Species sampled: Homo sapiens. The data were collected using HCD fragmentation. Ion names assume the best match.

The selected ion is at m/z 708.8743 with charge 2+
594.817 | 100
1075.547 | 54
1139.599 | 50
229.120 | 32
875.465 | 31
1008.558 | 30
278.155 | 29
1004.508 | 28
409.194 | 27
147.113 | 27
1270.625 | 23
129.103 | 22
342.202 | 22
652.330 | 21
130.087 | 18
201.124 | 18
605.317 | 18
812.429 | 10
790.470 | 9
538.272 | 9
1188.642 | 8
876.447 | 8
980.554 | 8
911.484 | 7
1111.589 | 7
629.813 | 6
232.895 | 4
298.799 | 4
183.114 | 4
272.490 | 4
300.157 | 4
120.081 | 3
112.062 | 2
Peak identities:
147.113 y1
278.155 y2
409.194 y3
605.317 y5
875.465 y7
1004.508 y8
1075.547 y9
538.272 y9++
1188.642 y10
594.817 y10++
652.330 y11++
229.120 b2
342.202 b3
812.429 b7
1008.558 b9
1139.599 b10
1270.625 b11
129.103 y1-H2O
130.087 y1-NH3
201.124 a2
980.554 a9
300.157 int DLA
Match: LDLAENRPVMMK
Estimated confidence: 99%
Molecular formula: C60H105N17O18S2 | Matched intensity: 91% | Bonds covered: 9 of 11 | Protein match: Protein tyrosine phosphatase domain-containing protein 1 (PTPDC1, A2A3K4) | Location: 297-308 | Protein's organism: Homo sapiens | Precursor neutral mass: 1415.734 Da | Order not shown by the fragments: N6-R7, P8-V9